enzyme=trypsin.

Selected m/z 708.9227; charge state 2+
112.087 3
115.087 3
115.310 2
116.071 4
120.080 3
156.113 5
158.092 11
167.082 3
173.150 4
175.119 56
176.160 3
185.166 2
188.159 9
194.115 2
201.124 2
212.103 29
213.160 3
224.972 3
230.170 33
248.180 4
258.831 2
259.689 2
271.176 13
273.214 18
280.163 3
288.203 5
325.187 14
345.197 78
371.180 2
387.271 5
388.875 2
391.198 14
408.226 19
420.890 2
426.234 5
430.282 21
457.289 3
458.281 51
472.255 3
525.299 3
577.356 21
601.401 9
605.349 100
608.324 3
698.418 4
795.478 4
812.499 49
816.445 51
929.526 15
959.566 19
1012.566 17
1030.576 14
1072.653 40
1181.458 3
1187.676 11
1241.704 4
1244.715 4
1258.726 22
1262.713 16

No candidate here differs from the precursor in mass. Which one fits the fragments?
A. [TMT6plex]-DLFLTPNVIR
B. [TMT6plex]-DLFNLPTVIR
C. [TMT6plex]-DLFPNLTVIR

Candidate C.

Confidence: near certain, 99%
Marked peaks: {"b3": 605.35, "b1": 345.20, "y1": 175.12, "b5": 816.45, "b2": 458.28, "y7": 812.50, "y9": 1072.65, "tag ion": 230.17, "internal-PN": 212.10, "a2": 430.28, "a3": 577.36, "y8": 959.57, "b7-H2O": 1012.57, "b6": 929.53, "b7": 1030.58, "internal-PNL": 325.19, "y2-NH3": 271.18, "y1-NH3": 158.09, "y5": 601.40, "internal-PNLT": 426.23, "y2": 288.20, "y3": 387.27, "y6-NH3": 698.42, "y7-NH3": 795.48, "internal-PNLTV": 525.30, "Imm-F": 120.08, "internal-VI": 213.16, "internal-LFPN": 472.26, "Imm-R-NH3": 112.09, "internal-VI-CO": 185.17, "internal-TV": 201.12}